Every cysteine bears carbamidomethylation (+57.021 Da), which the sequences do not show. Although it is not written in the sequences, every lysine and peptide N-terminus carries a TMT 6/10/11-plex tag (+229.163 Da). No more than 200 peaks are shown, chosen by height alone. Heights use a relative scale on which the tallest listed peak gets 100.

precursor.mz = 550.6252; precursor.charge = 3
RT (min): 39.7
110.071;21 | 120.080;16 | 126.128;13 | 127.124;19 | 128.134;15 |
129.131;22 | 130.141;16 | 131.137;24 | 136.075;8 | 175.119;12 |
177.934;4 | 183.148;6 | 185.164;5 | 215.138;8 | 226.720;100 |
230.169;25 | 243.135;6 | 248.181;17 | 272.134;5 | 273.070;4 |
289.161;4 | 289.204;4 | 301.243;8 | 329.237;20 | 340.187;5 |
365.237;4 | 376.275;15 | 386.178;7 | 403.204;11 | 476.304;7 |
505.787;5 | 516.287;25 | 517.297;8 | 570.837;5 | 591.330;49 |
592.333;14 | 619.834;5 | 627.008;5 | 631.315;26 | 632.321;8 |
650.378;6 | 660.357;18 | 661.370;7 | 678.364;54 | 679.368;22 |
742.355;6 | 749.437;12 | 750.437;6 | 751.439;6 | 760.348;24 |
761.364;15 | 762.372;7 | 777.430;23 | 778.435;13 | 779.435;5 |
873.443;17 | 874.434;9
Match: VFDSVLEDLNNR - 0.99
PTMs: only the fixed ones
Mass error: -5.2 ppm
Matched intensity: 74%
Neutral mass: 1648.854 Da
Annotated peaks:
120.08  F immonium
126.13  reporter ion
127.12  reporter ion
128.13  reporter ion
129.13  reporter ion
130.14  reporter ion
131.14  reporter ion
175.12  y1
215.14  int(LE-CO)
230.17  tag ion
243.14  int(LE)
272.13  y2-NH3
289.16  y2
301.24  a1
329.24  b1
386.18  y3-NH3
403.20  y3
476.30  b2
516.29  y4
517.30  y4 isotope
591.33  b3
592.33  b3 isotope
631.32  y5
632.32  y5 isotope
650.38  a4
660.36  b4-H2O
661.37  b4-H2O isotope
678.36  b4
679.37  b4 isotope
742.36  y6-H2O
749.44  a5
750.44  a5 isotope
760.35  y6
761.36  y6 isotope
762.37  y6 2nd isotope
777.43  b5
778.44  b5 isotope
779.44  b5 2nd isotope
873.44  y7
874.43  y7 isotope

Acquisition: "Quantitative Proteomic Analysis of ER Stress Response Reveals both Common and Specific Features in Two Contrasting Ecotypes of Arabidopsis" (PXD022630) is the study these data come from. The sample was prepared from Arabidopsis thaliana. The sample: material: whole seedlings. The proteins were cleaved with trypsin. Spectra were recorded on Q Exactive using HCD fragmentation.